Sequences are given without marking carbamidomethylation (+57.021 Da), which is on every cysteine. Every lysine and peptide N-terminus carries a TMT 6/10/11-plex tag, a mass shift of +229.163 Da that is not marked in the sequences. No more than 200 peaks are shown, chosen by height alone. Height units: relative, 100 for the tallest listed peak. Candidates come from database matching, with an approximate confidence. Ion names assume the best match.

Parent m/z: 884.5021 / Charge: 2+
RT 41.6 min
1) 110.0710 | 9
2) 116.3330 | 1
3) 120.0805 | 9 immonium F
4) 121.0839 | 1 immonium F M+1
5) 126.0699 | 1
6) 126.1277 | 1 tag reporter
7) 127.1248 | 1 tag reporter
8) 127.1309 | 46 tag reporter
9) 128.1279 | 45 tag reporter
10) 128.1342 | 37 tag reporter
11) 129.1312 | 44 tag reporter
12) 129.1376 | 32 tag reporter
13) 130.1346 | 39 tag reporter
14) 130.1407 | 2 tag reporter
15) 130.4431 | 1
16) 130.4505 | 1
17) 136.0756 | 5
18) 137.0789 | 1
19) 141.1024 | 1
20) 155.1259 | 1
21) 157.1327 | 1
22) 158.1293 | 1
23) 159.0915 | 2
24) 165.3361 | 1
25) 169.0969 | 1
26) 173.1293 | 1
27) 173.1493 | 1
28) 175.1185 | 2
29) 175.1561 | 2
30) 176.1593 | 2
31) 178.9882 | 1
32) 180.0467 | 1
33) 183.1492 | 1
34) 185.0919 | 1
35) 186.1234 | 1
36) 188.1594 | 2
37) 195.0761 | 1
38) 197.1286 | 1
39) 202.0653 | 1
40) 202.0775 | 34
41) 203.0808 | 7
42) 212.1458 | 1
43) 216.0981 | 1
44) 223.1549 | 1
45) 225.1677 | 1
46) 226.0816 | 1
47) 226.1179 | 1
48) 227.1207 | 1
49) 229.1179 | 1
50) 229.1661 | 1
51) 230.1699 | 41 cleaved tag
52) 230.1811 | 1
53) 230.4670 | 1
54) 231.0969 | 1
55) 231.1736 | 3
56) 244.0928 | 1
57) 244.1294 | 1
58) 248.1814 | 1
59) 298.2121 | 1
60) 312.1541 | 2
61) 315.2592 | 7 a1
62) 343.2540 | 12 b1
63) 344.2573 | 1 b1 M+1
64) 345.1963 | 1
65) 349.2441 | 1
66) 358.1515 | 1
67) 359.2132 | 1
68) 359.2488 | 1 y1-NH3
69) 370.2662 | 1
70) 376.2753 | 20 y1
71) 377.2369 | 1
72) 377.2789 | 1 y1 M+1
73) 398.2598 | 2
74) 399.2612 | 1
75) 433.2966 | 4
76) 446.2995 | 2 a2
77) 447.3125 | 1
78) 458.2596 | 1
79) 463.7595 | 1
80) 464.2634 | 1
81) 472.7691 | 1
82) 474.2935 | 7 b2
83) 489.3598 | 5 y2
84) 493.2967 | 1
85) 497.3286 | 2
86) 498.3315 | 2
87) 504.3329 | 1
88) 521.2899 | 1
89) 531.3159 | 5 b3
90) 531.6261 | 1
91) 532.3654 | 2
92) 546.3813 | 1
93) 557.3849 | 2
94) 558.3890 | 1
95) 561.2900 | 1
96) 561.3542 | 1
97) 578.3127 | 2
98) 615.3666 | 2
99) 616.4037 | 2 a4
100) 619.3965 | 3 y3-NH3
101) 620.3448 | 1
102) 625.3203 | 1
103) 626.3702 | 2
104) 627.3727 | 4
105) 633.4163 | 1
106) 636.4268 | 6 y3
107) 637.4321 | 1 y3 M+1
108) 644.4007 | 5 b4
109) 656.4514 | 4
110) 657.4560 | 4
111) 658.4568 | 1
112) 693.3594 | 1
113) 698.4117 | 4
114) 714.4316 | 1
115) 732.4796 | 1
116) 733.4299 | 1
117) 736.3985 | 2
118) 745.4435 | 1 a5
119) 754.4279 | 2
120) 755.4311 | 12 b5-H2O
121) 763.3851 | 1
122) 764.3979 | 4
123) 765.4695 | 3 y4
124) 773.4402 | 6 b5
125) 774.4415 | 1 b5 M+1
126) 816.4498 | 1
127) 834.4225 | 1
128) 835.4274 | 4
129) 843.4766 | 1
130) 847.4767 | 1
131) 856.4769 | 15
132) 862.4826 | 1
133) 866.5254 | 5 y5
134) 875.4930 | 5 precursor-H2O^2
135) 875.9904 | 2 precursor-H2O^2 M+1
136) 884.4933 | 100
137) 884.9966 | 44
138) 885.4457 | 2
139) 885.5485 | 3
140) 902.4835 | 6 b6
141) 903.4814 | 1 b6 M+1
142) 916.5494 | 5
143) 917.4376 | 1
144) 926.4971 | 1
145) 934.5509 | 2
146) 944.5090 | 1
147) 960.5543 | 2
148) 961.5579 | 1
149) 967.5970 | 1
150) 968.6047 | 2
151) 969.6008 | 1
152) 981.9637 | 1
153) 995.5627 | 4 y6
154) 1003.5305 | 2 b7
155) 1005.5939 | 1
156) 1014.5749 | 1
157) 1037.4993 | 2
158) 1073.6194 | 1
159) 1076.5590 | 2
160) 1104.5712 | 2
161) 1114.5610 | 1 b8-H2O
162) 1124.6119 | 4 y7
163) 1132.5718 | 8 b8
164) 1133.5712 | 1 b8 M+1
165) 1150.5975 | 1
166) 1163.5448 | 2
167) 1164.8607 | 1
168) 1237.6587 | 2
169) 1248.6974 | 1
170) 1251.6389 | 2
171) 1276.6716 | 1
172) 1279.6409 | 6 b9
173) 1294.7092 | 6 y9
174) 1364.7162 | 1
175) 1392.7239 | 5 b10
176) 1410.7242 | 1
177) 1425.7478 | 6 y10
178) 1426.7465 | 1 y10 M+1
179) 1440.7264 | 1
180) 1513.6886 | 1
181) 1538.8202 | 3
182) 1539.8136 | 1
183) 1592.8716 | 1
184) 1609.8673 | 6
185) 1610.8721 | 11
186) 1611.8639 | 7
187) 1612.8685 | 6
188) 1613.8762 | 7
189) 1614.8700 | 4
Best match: LMGLEETEFLK (very high)
Elemental formula: C75[13C]8H136N14[15N]2O23S; Calculated monoisotopic mass: 1766.9894 Da; Precursor error: +0.1 ppm; Matched intensity: 52%; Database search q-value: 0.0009; Neutral mass: 1766.990 Da; Peptide ends: one end was not made by the enzyme

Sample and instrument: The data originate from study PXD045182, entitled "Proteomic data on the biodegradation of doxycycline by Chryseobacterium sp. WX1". The sample was sourced from Chryseobacterium sp. P567. Sample conditions: strain: WX1; material: cells; time: 24 h; medium: doxycycline degradation medium. Enzyme: trypsin. Tandem mass spectra were obtained on Orbitrap Exploris 480 by means of HCD fragmentation.